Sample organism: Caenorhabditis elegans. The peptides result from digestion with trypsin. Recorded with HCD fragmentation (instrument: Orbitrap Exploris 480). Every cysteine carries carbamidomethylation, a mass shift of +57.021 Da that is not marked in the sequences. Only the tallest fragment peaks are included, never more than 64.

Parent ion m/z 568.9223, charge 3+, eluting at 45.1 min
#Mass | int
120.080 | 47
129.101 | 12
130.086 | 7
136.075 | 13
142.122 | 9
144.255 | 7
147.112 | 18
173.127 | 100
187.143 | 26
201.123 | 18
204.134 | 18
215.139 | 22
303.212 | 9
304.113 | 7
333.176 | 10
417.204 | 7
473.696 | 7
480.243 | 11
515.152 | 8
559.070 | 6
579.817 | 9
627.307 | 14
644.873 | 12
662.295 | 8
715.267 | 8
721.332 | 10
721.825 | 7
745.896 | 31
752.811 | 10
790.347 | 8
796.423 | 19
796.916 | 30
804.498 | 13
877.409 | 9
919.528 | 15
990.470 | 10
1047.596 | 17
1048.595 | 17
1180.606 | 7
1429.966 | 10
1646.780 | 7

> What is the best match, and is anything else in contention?
1. SIDDHM(ox)ISYFFEGK (high)

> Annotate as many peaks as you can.
120.080 (immonium F); 129.101 (y1-H2O); 130.086 (y1-NH3); 136.075 (immonium Y); 147.112 (y1); 173.127 (a2); 201.123 (b2); 204.134 (y2); 333.176 (y3); 480.243 (y4); 515.152 (DDHM(ox) internal); 627.307 (y5); 715.267 (b6); 752.811 (y12++); 877.409 (y7)

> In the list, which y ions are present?
y1, y2, y3, y4, y5, y7 and y12.

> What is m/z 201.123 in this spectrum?
m/z 201.123 is assigned as b2, that is, the first 2 residues (SI), charge 1+.